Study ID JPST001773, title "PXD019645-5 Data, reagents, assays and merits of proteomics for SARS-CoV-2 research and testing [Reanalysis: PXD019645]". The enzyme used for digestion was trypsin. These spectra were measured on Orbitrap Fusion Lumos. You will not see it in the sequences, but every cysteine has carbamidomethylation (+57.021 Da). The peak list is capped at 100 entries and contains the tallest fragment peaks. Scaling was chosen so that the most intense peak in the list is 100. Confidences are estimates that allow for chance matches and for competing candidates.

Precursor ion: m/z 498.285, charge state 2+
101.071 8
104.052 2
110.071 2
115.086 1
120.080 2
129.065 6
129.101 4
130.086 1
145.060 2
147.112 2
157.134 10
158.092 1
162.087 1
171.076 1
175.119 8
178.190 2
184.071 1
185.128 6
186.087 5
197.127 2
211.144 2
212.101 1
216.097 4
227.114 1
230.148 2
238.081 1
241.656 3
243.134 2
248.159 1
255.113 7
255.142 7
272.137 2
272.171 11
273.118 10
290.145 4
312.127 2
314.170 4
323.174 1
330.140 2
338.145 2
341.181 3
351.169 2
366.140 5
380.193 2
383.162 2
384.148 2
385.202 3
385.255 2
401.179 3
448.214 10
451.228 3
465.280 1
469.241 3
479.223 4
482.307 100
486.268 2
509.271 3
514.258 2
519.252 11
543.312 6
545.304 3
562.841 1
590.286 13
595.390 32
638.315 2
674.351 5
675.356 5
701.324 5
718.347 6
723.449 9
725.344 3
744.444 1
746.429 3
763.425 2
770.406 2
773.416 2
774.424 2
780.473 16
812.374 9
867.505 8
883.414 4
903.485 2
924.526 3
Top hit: AGSGQLPLPR
Probability correct: 99%
Modified residues: none; Molecular formula: C43H74N14O13; Theoretical neutral mass: 994.5560 Da; Explained intensity: 56%; Cleavages seen: 9 of 9; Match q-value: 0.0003
Identified fragments: 175.119 [y1 +R], 272.171 [y2 +P], 385.255 [y3 +L], 482.307 [y4 +P], 595.390 [y5 +L], 723.449 [y6 +Q], 780.473 [y7 +G], 867.505 [y8 +S], 924.526 [y9 +G], 129.065 [b2 +AG], 216.097 [b3 +S], 273.118 [b4 +G], 401.179 [b5 +Q], 514.258 [b6 +L], 158.092 [y1-NH3], 255.142 [y2-NH3], 465.280 [y4-NH3], 383.162 [b5-H2O], 384.148 [b5-NH3], 101.071 [a2], 486.268 [a6], 145.060 [internal GS], 186.087 [internal GQ], 211.144 [internal LP], 330.140 [internal GSGQ]